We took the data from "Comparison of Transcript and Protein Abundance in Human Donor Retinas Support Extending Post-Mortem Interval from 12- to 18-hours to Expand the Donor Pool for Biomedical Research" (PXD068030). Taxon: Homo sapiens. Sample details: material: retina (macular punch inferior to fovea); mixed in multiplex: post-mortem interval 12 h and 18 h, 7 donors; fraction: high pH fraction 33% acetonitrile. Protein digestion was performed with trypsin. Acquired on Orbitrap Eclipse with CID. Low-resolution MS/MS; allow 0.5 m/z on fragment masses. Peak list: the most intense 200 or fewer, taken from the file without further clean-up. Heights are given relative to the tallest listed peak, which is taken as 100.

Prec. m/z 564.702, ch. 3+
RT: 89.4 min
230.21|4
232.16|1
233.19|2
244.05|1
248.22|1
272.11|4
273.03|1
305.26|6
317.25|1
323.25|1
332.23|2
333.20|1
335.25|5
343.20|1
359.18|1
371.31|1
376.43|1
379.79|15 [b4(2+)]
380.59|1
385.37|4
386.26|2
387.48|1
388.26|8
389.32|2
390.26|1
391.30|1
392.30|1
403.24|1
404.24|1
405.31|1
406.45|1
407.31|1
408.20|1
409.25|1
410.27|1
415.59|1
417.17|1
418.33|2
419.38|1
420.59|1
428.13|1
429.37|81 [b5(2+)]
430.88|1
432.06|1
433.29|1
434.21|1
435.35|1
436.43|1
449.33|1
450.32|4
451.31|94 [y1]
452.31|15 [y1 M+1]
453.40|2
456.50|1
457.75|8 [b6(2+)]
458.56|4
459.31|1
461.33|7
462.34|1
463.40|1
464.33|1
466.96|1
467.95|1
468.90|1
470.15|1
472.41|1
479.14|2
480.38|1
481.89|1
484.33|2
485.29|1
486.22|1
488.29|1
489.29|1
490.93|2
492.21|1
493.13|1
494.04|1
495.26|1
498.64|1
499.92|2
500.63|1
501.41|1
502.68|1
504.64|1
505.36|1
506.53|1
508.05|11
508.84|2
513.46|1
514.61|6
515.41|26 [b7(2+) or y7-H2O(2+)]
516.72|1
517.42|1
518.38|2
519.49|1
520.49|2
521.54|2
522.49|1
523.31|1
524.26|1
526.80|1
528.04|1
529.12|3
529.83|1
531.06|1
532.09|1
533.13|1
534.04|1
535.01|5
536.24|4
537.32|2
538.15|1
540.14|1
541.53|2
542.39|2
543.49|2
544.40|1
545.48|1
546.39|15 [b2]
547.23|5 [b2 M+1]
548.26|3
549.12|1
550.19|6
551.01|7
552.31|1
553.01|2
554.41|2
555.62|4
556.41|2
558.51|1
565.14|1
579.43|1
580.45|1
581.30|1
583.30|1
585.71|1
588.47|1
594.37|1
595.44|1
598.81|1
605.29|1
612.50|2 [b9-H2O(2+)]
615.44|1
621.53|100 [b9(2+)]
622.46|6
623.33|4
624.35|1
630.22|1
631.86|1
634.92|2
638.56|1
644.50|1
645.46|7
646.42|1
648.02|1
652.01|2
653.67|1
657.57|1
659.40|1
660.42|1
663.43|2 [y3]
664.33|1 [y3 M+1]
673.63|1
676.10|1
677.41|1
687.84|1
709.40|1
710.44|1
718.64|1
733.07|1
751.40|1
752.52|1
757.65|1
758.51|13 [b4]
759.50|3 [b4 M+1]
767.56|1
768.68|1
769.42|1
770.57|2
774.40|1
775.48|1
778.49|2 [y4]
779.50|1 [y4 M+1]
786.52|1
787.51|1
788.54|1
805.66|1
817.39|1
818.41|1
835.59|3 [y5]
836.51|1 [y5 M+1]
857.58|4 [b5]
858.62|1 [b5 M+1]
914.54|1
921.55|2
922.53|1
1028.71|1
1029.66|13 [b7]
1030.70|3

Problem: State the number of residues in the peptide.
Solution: It contains 10 residues.

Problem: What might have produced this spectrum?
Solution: [TMTpro]-LQVLVGDVLK[TMTpro]
Probability: 0.99
Next best: none found